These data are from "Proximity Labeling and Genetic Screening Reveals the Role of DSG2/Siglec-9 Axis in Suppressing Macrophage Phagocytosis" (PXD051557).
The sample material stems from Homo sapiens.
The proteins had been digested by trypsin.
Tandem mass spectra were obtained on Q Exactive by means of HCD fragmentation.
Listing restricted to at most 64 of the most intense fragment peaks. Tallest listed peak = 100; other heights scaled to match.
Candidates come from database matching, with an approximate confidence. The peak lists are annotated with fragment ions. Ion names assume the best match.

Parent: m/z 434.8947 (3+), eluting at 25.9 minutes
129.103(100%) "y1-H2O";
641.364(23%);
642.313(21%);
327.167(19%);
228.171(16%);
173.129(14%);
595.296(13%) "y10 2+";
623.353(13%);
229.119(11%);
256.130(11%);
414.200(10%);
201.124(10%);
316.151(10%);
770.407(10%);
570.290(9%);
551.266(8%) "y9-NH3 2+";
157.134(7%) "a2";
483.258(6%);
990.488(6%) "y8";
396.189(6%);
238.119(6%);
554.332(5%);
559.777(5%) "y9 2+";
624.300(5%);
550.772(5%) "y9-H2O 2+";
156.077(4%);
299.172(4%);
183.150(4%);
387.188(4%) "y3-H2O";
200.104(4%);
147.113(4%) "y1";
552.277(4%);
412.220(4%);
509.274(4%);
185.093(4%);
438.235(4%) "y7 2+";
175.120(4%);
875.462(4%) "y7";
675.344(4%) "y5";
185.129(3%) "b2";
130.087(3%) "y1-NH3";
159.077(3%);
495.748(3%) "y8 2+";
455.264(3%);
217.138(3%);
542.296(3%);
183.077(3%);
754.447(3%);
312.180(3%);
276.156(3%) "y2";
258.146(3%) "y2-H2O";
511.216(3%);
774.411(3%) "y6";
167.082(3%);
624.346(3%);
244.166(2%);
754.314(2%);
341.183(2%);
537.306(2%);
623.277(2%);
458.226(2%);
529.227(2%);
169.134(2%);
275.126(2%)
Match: IAQDTVNREEK
Confidence: very high, 99%
Next best: none
Modifications: none
Calculated mass: 1301.6575 Da
Matched intensity: 38%
Bonds covered: 8 of 10
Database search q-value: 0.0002
Order not shown by the fragments: N7-E9